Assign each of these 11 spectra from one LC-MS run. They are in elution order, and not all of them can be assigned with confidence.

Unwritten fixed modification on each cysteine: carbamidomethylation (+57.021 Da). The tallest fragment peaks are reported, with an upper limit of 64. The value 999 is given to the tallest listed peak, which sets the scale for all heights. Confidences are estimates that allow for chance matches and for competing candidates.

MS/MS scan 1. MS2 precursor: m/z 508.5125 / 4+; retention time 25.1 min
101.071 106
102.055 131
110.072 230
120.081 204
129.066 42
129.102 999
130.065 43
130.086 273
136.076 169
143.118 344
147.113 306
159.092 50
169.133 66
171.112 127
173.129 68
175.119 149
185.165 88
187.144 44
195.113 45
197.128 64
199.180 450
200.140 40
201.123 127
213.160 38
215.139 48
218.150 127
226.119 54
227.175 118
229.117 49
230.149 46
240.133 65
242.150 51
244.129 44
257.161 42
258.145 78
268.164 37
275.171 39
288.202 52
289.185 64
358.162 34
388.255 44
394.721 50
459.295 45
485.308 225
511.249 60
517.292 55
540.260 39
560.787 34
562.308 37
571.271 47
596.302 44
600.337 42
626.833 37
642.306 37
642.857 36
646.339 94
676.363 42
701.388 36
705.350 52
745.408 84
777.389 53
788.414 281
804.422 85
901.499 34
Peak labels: [(129.102, "y1-H2O+"), (143.118, "a2+"), (147.113, "y1+"), (130.086, "y1-NH3+"), (110.072, "Imm-H"), (102.055, "Imm-E"), (171.112, "b2+"), (101.071, "Imm-Q"), (646.339, "y5+"), (745.408, "y6+"), (258.145, "a3+"), (517.292, "y4+"), (388.255, "y3+"), (257.161, "y2-H2O+"), (275.171, "y2+"), (358.162, "int(VEE)")]
Interpretation: VADKMDHLM[+15.9949]TKVEELQK
P(correct): 55%
Next best: VADKM[+15.9949]DHLMTKVEELQK (30%)
Too few site-determining ions to place the modification firmly.

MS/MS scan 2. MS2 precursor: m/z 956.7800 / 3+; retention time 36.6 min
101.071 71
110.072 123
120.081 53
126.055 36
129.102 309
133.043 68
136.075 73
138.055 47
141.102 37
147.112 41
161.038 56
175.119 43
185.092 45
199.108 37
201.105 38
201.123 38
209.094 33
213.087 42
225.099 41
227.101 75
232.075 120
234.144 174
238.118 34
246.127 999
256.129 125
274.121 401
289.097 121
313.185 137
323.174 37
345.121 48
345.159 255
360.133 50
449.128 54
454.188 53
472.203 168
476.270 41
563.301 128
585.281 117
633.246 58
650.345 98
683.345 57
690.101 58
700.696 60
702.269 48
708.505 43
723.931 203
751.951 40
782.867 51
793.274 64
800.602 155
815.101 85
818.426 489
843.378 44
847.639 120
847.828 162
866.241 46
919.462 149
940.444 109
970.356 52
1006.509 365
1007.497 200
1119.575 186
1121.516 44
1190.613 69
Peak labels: [(246.127, "a2+"), (818.426, "y8+"), (274.121, "b2+"), (1006.509, "y10+"), (129.102, "y1-H2O+"), (345.159, "b3+"), (1119.575, "y11+"), (234.144, "y2+"), (472.203, "int(PASSE)"), (919.462, "y9+"), (313.185, "int(PSK)"), (563.301, "y5+"), (256.129, "int(PAS)"), (289.097, "int(CQ)"), (232.075, "int(AC)"), (585.281, "int(PASSEI)"), (101.071, "Imm-Q"), (1190.613, "y12+"), (133.043, "a1+"), (793.274, "b6+"), (633.246, "b5+"), (449.128, "int(CQC)"), (360.133, "int(ACQ)"), (345.121, "int(CPS)"), (185.092, "int(PS)"), (476.270, "y4+"), (147.112, "y1+"), (201.123, "int(IS)"), (199.108, "int(TP)"), (238.118, "int(PAS-H2O)")]
Interpretation: CIACQCPSKQN[+0.9840]QTTAISTPASSEISK
P(correct): 25%
Next best: CIACQCPSKQNQ[+0.9840]TTAISTPASSEISK (25%); CIACQCPSKQNQTTAISTPASSEISK isolated at M+1 (25%); CIACQCPSKQ[+0.9840]NQTTAISTPASSEISK (20%)

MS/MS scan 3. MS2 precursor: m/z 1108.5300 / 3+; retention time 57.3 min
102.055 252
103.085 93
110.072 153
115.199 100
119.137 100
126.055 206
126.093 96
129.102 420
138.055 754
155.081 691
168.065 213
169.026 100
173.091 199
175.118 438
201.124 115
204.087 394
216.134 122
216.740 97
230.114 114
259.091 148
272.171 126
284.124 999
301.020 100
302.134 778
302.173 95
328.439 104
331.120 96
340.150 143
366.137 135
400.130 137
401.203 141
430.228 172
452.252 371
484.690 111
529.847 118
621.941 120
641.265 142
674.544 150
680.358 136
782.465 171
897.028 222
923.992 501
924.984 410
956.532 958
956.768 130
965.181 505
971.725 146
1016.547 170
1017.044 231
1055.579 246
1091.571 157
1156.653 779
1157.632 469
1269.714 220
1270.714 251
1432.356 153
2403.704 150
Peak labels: [(284.124, "b3-H2O+"), (956.532, "y8+"), (1156.653, "y10+"), (302.134, "b3+"), (155.081, "b2-H2O+"), (923.992, "y18++"), (175.118, "y1+"), (102.055, "Imm-E"), (1270.714, "y11+ M+1"), (1055.579, "y9+"), (1017.044, "y20++ M+1"), (1269.714, "y11+"), (173.091, "b2+"), (1016.547, "y20++"), (110.072, "Imm-H"), (259.091, "int(EE)"), (401.203, "b4+"), (201.124, "int(TV)")]
Interpretation: ATEVEECQQSENAPAAGSGHLTVGQQQQVLR isolated at M+1
P(correct): 90%
Next best: none

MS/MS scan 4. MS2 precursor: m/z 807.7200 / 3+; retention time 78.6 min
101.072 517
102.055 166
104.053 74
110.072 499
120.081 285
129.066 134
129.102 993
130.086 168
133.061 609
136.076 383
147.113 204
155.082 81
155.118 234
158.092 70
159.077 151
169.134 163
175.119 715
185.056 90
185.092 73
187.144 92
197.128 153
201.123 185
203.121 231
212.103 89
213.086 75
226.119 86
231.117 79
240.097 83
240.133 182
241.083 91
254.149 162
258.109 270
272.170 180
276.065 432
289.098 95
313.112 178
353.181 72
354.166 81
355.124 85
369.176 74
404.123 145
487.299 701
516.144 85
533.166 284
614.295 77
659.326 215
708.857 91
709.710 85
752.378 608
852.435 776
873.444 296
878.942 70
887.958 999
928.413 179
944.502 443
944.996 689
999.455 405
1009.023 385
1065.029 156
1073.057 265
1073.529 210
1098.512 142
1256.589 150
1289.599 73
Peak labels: [(887.958, "y18++"), (852.435, "y17++"), (175.119, "y1+"), (487.299, "y4+"), (944.996, "y19++ M+1"), (752.378, "y15++"), (101.072, "Imm-Q"), (944.502, "y19++"), (276.065, "b2+"), (1009.023, "y20++"), (873.444, "y8+"), (533.166, "b4+"), (258.109, "int(QE)"), (1073.057, "y21++"), (659.326, "y13++"), (201.123, "int(SI)"), (102.055, "Imm-E"), (159.077, "int(AS)"), (404.123, "b3+"), (289.098, "int(CQ)"), (708.857, "y14++"), (516.144, "b4-NH3+"), (240.097, "int(QE-H2O)"), (185.092, "int(PS)"), (878.942, "y18-H2O++"), (158.092, "y1-NH3+")]
Interpretation: DCQELASISVGSGSRPSSDLQAR isolated at M+1
P(correct): 90%
Next best: none

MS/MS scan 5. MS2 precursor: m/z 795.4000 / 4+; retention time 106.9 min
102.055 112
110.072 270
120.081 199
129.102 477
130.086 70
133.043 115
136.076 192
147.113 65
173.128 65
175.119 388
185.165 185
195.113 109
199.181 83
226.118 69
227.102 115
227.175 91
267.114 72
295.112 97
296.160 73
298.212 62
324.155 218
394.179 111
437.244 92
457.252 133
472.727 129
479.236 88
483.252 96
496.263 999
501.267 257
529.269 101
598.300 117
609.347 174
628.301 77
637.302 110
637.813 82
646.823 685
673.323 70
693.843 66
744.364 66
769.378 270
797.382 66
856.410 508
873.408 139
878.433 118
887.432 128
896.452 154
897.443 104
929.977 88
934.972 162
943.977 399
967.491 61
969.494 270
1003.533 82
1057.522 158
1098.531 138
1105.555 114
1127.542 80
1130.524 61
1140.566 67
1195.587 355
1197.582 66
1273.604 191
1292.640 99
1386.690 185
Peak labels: [(496.263, "y4+"), (646.823, "y11++"), (856.410, "y7+"), (943.977, "b18++"), (175.119, "y1+"), (1195.587, "y10+"), (969.494, "y8+"), (110.072, "Imm-H"), (769.378, "y6+"), (324.155, "int(PPE)"), (1273.604, "b12+"), (1386.690, "b13+"), (609.347, "y5+"), (934.972, "b18-H2O++"), (1057.522, "b10+"), (873.408, "b8+"), (1098.531, "y9+"), (457.252, "b4+"), (472.727, "b9++"), (887.432, "b17++"), (878.433, "b17-H2O++"), (598.300, "y10++"), (227.102, "int(PE)"), (133.043, "Imm-C(cam)"), (1105.555, "b21++"), (102.055, "Imm-E"), (637.302, "b12++"), (195.113, "int(PP)"), (529.269, "b10++"), (1292.640, "y11+"), (479.236, "y4-NH3+"), (637.813, "y11-H2O++"), (1127.542, "b11-NH3+"), (628.301, "b12-H2O++"), (673.323, "b6+"), (744.364, "b7+"), (693.843, "b13++")]
Interpretation: RKGDSEAEALSEIKDGSLPPELSCIPSHR
P(correct): 99%
Next best: none

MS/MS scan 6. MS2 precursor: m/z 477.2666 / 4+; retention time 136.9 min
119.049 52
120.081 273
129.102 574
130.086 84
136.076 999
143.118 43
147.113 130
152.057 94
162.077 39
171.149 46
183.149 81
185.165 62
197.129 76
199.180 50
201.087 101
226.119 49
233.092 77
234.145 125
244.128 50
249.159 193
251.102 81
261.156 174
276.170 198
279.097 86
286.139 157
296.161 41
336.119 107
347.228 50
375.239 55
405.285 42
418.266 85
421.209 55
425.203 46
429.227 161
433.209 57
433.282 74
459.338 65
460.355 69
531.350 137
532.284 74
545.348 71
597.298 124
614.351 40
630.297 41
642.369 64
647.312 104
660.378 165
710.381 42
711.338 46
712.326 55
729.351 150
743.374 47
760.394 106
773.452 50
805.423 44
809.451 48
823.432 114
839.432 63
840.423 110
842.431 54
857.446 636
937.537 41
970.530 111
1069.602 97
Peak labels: [(136.076, "Imm-Y"), (857.446, "y7+"), (129.102, "y1-H2O+"), (120.081, "Imm-F"), (276.170, "int(FK)"), (249.159, "a2+"), (261.156, "y2+"), (429.227, "y7++"), (286.139, "int(DGL)"), (147.113, "y1+"), (597.298, "int(PLDRD)"), (970.530, "y8+"), (840.423, "y7-NH3+"), (336.119, "int(YDG)"), (760.394, "y6+"), (647.312, "y5+"), (1069.602, "y9+"), (279.097, "int(YD)"), (130.086, "y1-NH3+"), (251.102, "int(YD-CO)"), (532.284, "y4+"), (839.432, "y7-H2O+"), (433.209, "int(DGLF)"), (375.239, "int(FKV)"), (244.128, "y2-NH3+"), (743.374, "y6-NH3+"), (711.338, "int(PLDRDN)")]
Interpretation: LYDGLFKVIPLDRDNK
P(correct): 99%
Next best: none

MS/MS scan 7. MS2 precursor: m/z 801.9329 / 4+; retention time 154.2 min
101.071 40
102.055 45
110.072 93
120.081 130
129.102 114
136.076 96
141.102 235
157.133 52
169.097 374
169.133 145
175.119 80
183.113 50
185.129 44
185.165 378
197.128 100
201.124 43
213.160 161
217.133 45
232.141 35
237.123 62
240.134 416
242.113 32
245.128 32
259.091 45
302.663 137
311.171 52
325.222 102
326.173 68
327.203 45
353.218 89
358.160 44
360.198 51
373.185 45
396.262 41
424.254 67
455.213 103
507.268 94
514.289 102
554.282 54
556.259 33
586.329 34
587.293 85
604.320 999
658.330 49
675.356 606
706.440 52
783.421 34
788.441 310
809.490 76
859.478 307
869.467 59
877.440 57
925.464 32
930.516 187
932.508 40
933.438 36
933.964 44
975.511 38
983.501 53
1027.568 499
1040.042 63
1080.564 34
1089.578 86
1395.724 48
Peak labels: [(604.320, "y5+"), (675.356, "y6+"), (1027.568, "y10+"), (240.134, "int(PAA)"), (185.165, "a2+"), (169.097, "int(PA)"), (788.441, "y7+"), (859.478, "y8+"), (141.102, "int(PA-CO)"), (930.516, "y9+"), (213.160, "b2+"), (169.133, "int(PV-CO)"), (302.663, "y5++"), (120.081, "Imm-F"), (455.213, "int(PVEE)"), (514.289, "y10++"), (197.128, "int(PV)"), (507.268, "y4+"), (110.072, "Imm-H"), (353.218, "int(PAAI)"), (1089.578, "b19++"), (587.293, "y5-NH3+"), (175.119, "y1+"), (326.173, "int(PVE)"), (424.254, "int(PAAIA)"), (1040.042, "b18++"), (869.467, "b8+"), (554.282, "int(PVEEV)"), (157.133, "int(AI-CO)"), (360.198, "y3+"), (658.330, "y6-NH3+"), (1395.724, "b12+"), (373.185, "int(PFQ)"), (327.203, "b3+"), (217.133, "int(PF-CO)"), (259.091, "int(EE)"), (102.055, "Imm-E"), (358.160, "int(VEE)"), (185.129, "int(AI)"), (101.071, "Imm-Q"), (975.511, "b17++"), (232.141, "y2+"), (1080.564, "b19-H2O++"), (245.128, "int(PF)")]
Interpretation: LVNN[+0.9840]GEKLEFLHKTPVEEVPAAIAPFQGR
P(correct): 98%
Next best: none

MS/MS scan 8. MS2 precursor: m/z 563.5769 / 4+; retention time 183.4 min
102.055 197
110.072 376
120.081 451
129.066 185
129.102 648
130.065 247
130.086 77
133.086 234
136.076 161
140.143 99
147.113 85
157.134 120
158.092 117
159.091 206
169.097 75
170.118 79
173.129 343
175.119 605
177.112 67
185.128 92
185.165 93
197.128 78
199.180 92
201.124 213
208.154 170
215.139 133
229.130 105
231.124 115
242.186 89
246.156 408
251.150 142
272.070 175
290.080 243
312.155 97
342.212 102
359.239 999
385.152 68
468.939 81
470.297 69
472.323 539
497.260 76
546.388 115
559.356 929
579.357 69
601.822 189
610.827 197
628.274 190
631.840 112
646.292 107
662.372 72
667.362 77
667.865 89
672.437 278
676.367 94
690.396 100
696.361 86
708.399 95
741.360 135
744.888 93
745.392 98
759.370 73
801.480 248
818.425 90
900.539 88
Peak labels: [(359.239, "y3+"), (559.356, "y5+"), (175.119, "y1+"), (472.323, "y4+"), (246.156, "y2+"), (110.072, "Imm-H"), (173.129, "int(LS-CO)"), (672.437, "y6+"), (801.480, "y7+"), (290.080, "b2+"), (201.124, "int(LS)"), (102.055, "a1+"), (610.827, "b10-H2O++"), (628.274, "b5-H2O+"), (272.070, "b2-H2O+"), (251.150, "int(HL)"), (741.360, "b6-H2O+"), (215.139, "int(LT)"), (157.134, "int(LA-CO)"), (158.092, "y1-NH3+"), (646.292, "b5+"), (229.130, "y2-NH3+"), (342.212, "y3-NH3+"), (676.367, "b11++"), (185.128, "int(LA)"), (242.186, "int(IK)"), (667.865, "b11-NH3++"), (197.128, "int(LT-H2O)"), (667.362, "b11-H2O++"), (759.370, "b6+"), (470.297, "int(IKDI)"), (385.152, "b3-H2O+")]
Interpretation: ECIKDILTKHLVELSILAR
P(correct): 99%
Next best: none

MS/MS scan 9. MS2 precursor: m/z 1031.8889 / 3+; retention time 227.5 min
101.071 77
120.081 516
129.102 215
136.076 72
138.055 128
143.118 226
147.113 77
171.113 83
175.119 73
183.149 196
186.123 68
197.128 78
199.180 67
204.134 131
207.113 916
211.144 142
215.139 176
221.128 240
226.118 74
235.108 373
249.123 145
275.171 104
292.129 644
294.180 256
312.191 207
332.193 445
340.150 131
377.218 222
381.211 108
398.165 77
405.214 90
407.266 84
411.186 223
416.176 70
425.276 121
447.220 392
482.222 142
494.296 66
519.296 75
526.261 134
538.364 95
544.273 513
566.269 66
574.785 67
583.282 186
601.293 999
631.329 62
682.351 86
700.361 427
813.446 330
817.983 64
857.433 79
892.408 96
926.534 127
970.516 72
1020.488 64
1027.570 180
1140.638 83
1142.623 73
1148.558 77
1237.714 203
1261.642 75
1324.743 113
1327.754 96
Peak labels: [(601.293, "y7+"), (207.113, "a2+"), (292.129, "b3+"), (120.081, "Imm-F"), (544.273, "y6+"), (332.193, "y4+"), (700.361, "y8+"), (447.220, "y5+"), (235.108, "b2+"), (813.446, "y9+"), (294.180, "int(PLT-H2O)"), (221.128, "int(TF-CO)"), (143.118, "int(GI-CO)"), (377.218, "a4+"), (129.102, "y1-H2O+"), (312.191, "int(PLT)"), (1237.714, "y13+"), (183.149, "int(PL-CO)"), (1027.570, "y11+"), (215.139, "int(IT)"), (249.123, "int(TF)"), (211.144, "int(PL)"), (204.134, "y2+"), (926.534, "y10+"), (425.276, "int(PLTI)"), (1324.743, "y14+"), (275.171, "y3+"), (892.408, "b8+"), (538.364, "int(PLTIL)"), (405.214, "b4+"), (171.113, "int(GI)"), (197.128, "int(IT-H2O)"), (1148.558, "b10+"), (101.071, "Imm-Q"), (147.113, "y1+"), (398.165, "int(PN[+0.9840]GAG)"), (1261.642, "b11+"), (186.123, "y2-H2O+"), (574.785, "b10++"), (566.269, "b10-NH3++"), (631.329, "b11++")]
Interpretation: SFGIEDKDKQIITFFSPLTILVGPN[+0.9840]GAGK
P(correct): 99%
Next best: none

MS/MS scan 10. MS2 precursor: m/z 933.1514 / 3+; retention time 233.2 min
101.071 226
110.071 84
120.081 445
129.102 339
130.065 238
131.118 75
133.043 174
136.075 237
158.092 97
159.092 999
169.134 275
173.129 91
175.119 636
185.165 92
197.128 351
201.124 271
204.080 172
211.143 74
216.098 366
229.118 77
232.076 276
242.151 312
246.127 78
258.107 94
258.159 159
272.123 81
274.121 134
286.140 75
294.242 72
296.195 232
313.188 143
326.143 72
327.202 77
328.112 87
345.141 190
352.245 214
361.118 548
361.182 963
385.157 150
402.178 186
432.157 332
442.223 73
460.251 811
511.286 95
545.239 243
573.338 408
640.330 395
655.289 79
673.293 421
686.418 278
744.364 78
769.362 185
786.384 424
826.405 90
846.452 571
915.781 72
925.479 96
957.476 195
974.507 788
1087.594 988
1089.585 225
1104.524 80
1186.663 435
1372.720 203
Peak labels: [(159.092, "Imm-W"), (1087.594, "y9+"), (361.182, "y3+"), (460.251, "y4+"), (974.507, "y8+"), (175.119, "y1+"), (846.452, "y7+"), (361.118, "b3+"), (1186.663, "y10+"), (786.384, "b7+"), (673.293, "b6+"), (573.338, "y5+"), (640.330, "int(PVVSQE)"), (216.098, "int(SQ)"), (197.128, "int(PV)"), (432.157, "b4+"), (242.151, "int(LQ)"), (686.418, "y6+"), (232.076, "b2+"), (169.134, "int(PV-CO)"), (545.239, "b5+"), (296.195, "int(PVV)"), (101.071, "Imm-Q"), (957.476, "y8-NH3+"), (345.141, "int(SQE)"), (402.178, "int(IQC)"), (769.362, "b7-NH3+"), (133.043, "a1+"), (204.080, "a2+"), (313.188, "int(ALQ)"), (274.121, "int(CL)"), (158.092, "y1-NH3+"), (511.286, "int(PVVSQ)"), (258.107, "int(QE)"), (272.123, "int(AEA)"), (655.289, "b6-H2O+"), (246.127, "int(CL-CO)"), (286.140, "int(VGE)"), (211.143, "int(LP)")]
Interpretation: CAEALQLPVVSQEWVIQCLIVGER
P(correct): 99%
Next best: none

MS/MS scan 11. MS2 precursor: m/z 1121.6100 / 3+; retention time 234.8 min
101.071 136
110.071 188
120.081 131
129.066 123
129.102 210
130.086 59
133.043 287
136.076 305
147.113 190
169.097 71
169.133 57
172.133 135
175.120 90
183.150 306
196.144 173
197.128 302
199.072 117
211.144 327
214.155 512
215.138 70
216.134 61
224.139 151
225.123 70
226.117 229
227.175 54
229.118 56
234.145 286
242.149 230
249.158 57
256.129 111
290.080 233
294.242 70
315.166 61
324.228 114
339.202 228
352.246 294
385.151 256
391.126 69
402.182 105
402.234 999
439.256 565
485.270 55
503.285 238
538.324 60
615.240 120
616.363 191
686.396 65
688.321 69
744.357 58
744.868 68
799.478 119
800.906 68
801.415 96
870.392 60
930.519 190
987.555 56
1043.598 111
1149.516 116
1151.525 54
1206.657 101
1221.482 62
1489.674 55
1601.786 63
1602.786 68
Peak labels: [(402.234, "y4+"), (439.256, "int(PLID)"), (214.155, "a2+"), (211.144, "int(PL)"), (183.150, "int(PL-CO)"), (136.076, "Imm-Y"), (197.128, "int(LT-H2O)"), (133.043, "Imm-C(cam)"), (234.145, "y2+"), (385.151, "b3-NH3+"), (503.285, "y5+"), (290.080, "int(CE)"), (242.149, "b2+"), (226.117, "int(PQ)"), (339.202, "int(PQL)"), (129.102, "y1-H2O+"), (616.363, "y6+"), (930.519, "y9+"), (147.113, "y1+"), (110.071, "Imm-H"), (224.139, "b2-H2O+"), (101.071, "a1+"), (615.240, "b5-NH3+"), (1149.516, "b10-H2O+"), (324.228, "int(LLP)"), (1043.598, "y10+"), (256.129, "int(PAS)"), (402.182, "b3+"), (1206.657, "y11+"), (801.415, "b14-NH3++"), (169.097, "int(PA)"), (215.138, "int(LT)"), (225.123, "b2-NH3+"), (391.126, "int(CET)"), (688.321, "b12-NH3++"), (744.868, "b13-NH3++"), (1602.786, "b14-NH3+ M+1"), (800.906, "b14-H2O++"), (686.396, "int(PLHPQL)"), (1601.786, "b14-NH3+"), (216.134, "y2-H2O+"), (315.166, "int(INS)"), (538.324, "int(PLIDV)"), (130.086, "y1-NH3+"), (744.357, "b13-H2O++"), (229.118, "int(ID)"), (485.270, "y5-H2O+"), (227.175, "int(LL)")]
Interpretation: QLCETSTPLHPQLLPLIDVYINSILTPASK isolated at M+1
P(correct): 85%
Next best: none

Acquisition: In terms of species, the sample is from Homo sapiens. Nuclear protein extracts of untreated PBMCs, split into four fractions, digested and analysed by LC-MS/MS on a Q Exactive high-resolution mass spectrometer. Sample details: material: peripheral blood mononuclear cells; treatment: untreated control; extract: nuclear proteins; method: Q Exactive LC-MS/MS. Protein digestion was performed with trypsin. Fragmentation was carried out by HCD.